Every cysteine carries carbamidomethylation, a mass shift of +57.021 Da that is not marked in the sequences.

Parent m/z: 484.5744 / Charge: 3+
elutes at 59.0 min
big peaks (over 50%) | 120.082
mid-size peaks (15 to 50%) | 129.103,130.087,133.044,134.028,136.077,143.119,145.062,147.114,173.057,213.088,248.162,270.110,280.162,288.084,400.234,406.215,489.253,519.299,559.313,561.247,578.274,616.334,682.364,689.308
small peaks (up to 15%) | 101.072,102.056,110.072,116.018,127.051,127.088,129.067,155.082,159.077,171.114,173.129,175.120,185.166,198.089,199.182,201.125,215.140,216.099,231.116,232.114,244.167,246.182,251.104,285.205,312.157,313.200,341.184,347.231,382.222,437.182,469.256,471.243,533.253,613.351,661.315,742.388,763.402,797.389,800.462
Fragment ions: 147.11 -> y1, 248.16 -> y2, 347.23 -> y3, 559.31 -> y5, 280.16 -> y5^2, 616.33 -> y6, 763.40 -> y7, 313.20 -> b3, 400.23 -> b4, 689.31 -> b6, 129.10 -> y1-18, 130.09 -> y1-17, 382.22 -> b4-18, 285.21 -> a3, 661.32 -> a6, 270.11 -> internal GPD, 312.16 -> internal PDV, 120.08 -> Imm-F, 133.04 -> Imm-C(cam)
Likeliest peptide: RGVSCQ(deam)FGPDVTK
Match probability: 99%
Calculated mass: 1450.6875 Da
Mass error: +9.6 ppm
Protein match: Serine/threonine-protein phosphatase 5 (PPP5C, P53041)
Protein positions: 400-412
Organism: Homo sapiens
Measured neutral mass: 1450.701 Da
Residues the ladder does not order: R1-V3, C5-Q6, P9-D10

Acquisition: Source organism: Homo sapiens. Conditions of this sample: method: Q Exactive, LC-MS/MS. Digestion protease: trypsin. Fragmentation type: HCD.